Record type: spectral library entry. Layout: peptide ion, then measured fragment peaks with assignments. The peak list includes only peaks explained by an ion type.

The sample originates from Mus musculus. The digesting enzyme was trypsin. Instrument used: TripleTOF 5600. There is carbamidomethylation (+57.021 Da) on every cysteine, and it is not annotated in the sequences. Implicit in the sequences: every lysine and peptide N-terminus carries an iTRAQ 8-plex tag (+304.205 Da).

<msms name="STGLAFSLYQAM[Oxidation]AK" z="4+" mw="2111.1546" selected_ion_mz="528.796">
<mzs>136.0745 305.2106 392.2422 451.3163 493.2892 522.3229 522.3552 532.3005 550.3114 605.3907 635.4016 663.3950 676.4292 734.4380 740.4199</mzs>
<intensities>63 19 18 47 11 11 31 24 100 14 30 76 18 37 13</intensities>
<ann>"Imm-Y" "cleaved tag" "b1" "y1" "b2" "a3" "y2" "b3-H2O" "b3" "y3-CH4SO" "a4" "b4" "y4-CH4SO" "b5" "y4"</ann>
</msms>
Certainty: 99%

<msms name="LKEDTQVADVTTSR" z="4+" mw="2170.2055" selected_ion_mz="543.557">
<mzs>158.0900 175.1161 245.1239 286.1371 346.1703 363.1951 418.2908 464.2457 563.3140 678.3426 749.3833 848.4570 850.5894 979.6307 1094.6581 1177.6854 1195.6991 1323.7806 1608.9229</mzs>
<intensities>11 26 17 9 11 19 44 74 65 100 86 33 42 25 63 21 16 64 14</intensities>
<ann>"y1-NH3" "y1" "y2-NH3" "internal-VAD" "y3-NH3" "y3" "b1" "y4" "y5" "y6" "y7" "y8" "b2" "b3" "b4" "b5-H2O" "b5" "b6" "b9"</ann>
</msms>
Certainty: 99%

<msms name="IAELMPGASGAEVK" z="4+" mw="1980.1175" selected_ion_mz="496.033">
<mzs>127.0863 155.0803 216.0972 226.1172 390.3000 418.2943 441.2044 451.3213 489.3328 550.3795 590.3732 618.3706 703.4660 731.4573 862.5049</mzs>
<intensities>6 30 8 21 13 56 7 52 32 16 14 100 9 46 21</intensities>
<ann>"internal-PG-CO" "internal-PG" "internal-GAS" "internal-PGA" "a1" "b1" "internal-PGASGA" "y1" "b2" "y2" "a3" "b3" "a4" "b4" "b5"</ann>
</msms>
Certainty: 99%

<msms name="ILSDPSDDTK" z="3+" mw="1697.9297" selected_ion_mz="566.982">
<mzs>157.0967 185.0915 300.1178 305.2109 390.3017 415.1471 418.2956 451.3162 531.3786 552.3637 600.3943 618.4150 667.3891 715.4292 733.4390 782.4175 869.4418</mzs>
<intensities>17 14 15 29 19 13 100 49 30 25 11 13 20 9 77 16 12</intensities>
<ann>"internal-PS-CO" "internal-PS" "internal-SDP" "cleaved tag" "a1" "internal-DPSD" "b1" "y1" "b2" "y2" "b3-H2O" "b3" "y3" "b4-H2O" "b4" "y4" "y5"</ann>
</msms>
Certainty: 99%

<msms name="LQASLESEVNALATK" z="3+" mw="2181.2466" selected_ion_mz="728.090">
<mzs>418.2889 451.3194 452.2779 552.3676 617.3964 623.4022 704.4176 799.5104 817.5113 946.5441 1015.5729</mzs>
<intensities>92 92 57 100 41 72 65 42 42 62 36</intensities>
<ann>"b1" "y1" "y6-H2O(2+)" "y2" "b3" "y3" "b4" "b5-H2O" "b5" "b6" "b7-H2O"</ann>
</msms>
Certainty: 99%